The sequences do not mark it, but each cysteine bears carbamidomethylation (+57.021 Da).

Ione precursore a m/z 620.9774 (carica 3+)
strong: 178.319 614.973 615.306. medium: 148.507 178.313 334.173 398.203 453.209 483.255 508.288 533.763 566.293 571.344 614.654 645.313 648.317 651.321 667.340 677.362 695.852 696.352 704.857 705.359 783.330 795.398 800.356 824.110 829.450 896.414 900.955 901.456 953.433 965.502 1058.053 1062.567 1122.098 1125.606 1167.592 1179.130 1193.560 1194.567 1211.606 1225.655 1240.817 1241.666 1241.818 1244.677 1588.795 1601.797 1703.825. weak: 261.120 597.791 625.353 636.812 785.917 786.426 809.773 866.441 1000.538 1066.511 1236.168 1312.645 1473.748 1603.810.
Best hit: DQQFTYLGLQTLYDR
Est. probability: 99%
Close rivals: nothing close
PTMs: none
Molecular formula: C84H125N21O27
Theoretical neutral mass: 1859.9054 Da
Share of listed intensity explained: 43%
Order not fixed by the main ion series: D1-Q2, F4-Y6
Fragment ions:
m/z 453.21: y3
m/z 566.29: y4
m/z 667.34: y5
m/z 334.17: y5++
m/z 795.40: y6
m/z 398.20: y6++
m/z 965.50: y8
m/z 483.26: y8++
m/z 651.32: z5
m/z 1062.57: z9
m/z 1473.75: z12
m/z 1601.80: z13
m/z 783.33: b6
m/z 896.41: b7
m/z 953.43: b8
m/z 1066.51: b9
m/z 1194.57: b10
m/z 261.12: c2
m/z 800.36: c6
m/z 1211.61: c10
m/z 1312.65: c11
m/z 1588.80: c13
m/z 1703.83: c14
m/z 614.97: p-H2O+++
m/z 615.31: p-H2O+++ isotope

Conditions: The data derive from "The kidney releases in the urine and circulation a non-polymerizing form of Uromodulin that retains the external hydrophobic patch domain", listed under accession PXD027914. Recorded for this sample: organism: Homo sapiens; method: Orbitrap Fusion Lumos, trypsin digest, EThcD. Proteolytic enzyme: trypsin. Fragmentation was done with EThcD.